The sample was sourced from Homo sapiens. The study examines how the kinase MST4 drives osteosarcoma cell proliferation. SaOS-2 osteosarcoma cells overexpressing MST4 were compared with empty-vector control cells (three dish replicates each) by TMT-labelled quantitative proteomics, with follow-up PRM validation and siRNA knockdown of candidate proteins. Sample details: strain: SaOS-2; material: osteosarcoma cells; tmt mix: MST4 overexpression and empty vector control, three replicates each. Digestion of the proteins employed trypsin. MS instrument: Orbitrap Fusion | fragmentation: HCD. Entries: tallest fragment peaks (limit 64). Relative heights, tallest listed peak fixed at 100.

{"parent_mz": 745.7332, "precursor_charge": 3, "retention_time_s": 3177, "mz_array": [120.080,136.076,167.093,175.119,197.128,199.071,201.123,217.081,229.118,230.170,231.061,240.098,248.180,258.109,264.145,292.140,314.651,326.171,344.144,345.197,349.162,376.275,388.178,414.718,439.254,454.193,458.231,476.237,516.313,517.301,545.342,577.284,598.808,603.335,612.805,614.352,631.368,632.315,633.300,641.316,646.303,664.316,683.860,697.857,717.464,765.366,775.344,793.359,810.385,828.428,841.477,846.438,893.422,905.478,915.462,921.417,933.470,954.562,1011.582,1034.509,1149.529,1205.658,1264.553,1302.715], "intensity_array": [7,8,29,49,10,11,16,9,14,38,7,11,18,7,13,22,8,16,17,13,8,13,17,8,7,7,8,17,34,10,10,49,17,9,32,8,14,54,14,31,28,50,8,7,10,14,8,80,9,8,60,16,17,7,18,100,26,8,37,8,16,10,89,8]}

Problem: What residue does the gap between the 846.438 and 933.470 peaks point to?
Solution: The gap is 87.032, which matches serine (S), residue mass 87.032.

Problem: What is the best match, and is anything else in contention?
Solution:
1. [+229.1629]-GTEDITSPH[+57.0215]GIPLDLLDR - probable

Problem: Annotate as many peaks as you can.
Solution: y1 175.119 | cleaved tag 230.170 | int. PLD 326.171 | int. PH[+57.0215]G 349.162 | int. IPLD 439.254 | y4 516.313 | y10++ 603.335 | b9++ 612.805 | b10++ 641.316 | b11++ 697.857 | b6-H2O 828.428 | y7 841.477 | b6 846.438 | a7 905.478 | b7-H2O 915.462 | b7 933.470 | y8 954.562 | y9 1011.582 | y10 1205.658 | y11 1302.715